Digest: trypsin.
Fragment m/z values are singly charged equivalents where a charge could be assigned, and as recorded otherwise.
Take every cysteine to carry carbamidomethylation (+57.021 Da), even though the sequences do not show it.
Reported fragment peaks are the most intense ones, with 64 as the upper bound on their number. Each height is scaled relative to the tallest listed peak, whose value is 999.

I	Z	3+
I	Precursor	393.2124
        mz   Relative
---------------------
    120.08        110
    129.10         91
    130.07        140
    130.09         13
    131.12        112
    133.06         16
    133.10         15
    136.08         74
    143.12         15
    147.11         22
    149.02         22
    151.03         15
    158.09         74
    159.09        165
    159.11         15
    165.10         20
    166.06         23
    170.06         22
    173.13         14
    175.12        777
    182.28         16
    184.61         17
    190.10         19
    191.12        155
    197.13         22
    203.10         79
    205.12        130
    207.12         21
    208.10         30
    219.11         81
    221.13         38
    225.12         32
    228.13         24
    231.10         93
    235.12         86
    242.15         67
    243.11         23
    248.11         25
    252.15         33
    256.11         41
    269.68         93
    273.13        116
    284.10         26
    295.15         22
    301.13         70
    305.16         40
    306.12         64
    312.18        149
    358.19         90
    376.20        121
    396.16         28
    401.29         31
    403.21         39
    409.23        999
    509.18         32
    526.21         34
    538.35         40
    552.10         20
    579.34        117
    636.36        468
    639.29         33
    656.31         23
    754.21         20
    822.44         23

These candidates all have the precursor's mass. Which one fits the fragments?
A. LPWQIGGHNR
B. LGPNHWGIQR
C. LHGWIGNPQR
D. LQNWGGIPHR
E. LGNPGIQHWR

D = LQNWGGIPHR.

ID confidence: confident, 99%
Fragment annotation: 175.12 is y(1), 312.18 is y(2), 409.23 is y(3), 205.12 is y(3)^2, 579.34 is y(5), 636.36 is y(6), 822.44 is y(7), 242.15 is b(2), 656.31 is b(6), 158.09 is y(1)-NH3, 295.15 is y(2)-NH3, 403.21 is y(7)-NH3^2, 225.12 is b(2)-NH3, 639.29 is b(6)-NH3, 207.12 is int. PH-CO, 228.13 is int. GGI, 235.12 is int. PH, 243.11 is int. QN, 273.13 is int. NW-CO, 301.13 is int. NW, 159.09 is imm W